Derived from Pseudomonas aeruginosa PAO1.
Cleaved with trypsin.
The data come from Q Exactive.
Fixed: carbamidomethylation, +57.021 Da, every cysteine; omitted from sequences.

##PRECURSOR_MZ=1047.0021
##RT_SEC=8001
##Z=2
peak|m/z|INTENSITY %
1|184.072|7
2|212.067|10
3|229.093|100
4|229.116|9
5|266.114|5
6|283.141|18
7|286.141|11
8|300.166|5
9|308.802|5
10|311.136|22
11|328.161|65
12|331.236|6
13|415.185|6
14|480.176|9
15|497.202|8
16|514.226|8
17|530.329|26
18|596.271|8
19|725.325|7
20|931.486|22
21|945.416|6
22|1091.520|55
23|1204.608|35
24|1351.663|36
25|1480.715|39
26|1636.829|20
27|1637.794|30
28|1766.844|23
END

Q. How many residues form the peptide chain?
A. Length: 19 residues.

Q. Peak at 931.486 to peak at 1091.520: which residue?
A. The distance between the peaks is 160.034, which fits the residue mass of cysteine (C) with carbamidomethylation, 160.031.

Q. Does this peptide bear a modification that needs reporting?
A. No.

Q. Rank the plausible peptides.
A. NNVEGVEFICANTDAQALK (near certain, 99%)

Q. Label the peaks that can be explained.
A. 212.067: b2-NH3 | 229.093: b2 | 286.141: internal VEG | 300.166: a3 | 311.136: b3-NH3 | 328.161: b3 | 331.236: y3 | 415.185: internal EGVE | 497.202: b5-NH3 | 514.226: b5 | 530.329: y5 | 596.271: b6-NH3 | 931.486: y9 | 1091.520: y10 | 1204.608: y11 | 1351.663: y12 | 1480.715: y13 | 1636.829: y15